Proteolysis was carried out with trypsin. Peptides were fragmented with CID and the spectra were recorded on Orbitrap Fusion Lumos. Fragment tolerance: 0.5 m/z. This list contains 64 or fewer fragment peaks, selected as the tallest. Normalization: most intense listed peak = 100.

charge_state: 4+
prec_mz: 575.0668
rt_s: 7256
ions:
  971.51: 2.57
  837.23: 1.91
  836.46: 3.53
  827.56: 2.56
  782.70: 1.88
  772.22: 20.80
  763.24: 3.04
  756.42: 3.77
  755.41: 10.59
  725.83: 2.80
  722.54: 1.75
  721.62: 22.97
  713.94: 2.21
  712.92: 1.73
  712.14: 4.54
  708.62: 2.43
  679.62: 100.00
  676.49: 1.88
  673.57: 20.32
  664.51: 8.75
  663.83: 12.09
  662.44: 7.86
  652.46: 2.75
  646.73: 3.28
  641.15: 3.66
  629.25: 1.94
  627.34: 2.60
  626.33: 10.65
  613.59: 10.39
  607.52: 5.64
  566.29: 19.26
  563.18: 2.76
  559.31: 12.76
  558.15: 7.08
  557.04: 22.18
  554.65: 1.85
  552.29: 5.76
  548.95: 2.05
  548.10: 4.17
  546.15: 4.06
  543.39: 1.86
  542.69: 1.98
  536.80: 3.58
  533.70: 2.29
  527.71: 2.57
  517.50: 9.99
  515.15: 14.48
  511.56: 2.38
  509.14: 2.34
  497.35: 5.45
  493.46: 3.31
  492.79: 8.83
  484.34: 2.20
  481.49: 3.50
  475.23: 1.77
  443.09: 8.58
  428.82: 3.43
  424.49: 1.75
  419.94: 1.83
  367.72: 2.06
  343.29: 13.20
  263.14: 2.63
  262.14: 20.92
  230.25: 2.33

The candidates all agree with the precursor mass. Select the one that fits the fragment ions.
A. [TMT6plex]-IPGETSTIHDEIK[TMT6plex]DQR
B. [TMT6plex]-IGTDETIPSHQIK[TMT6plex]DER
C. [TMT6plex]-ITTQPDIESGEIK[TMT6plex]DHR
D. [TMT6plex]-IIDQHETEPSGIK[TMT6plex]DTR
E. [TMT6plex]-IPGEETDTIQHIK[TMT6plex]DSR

Option E: [TMT6plex]-IPGEETDTIQHIK[TMT6plex]DSR. Count the b and y ions that match: 10 for A, 7 for B, 6 for C, 7 for D and 25 for E.

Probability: 99%
Explained peaks:
mz,ion
262.14,y2
367.72,y4++
492.79,y6++
557.04,y7++
613.59,y8++
663.83,y9++
443.09,y9+++
721.62,y10++
772.22,y11++
515.15,y11+++
836.46,y12++
343.29,b1
497.35,b3
626.33,b4
755.41,b5
971.51,b7
536.80,b8++
725.83,b11++
679.62,b14+++
627.34,b4 isotope
756.42,b5 isotope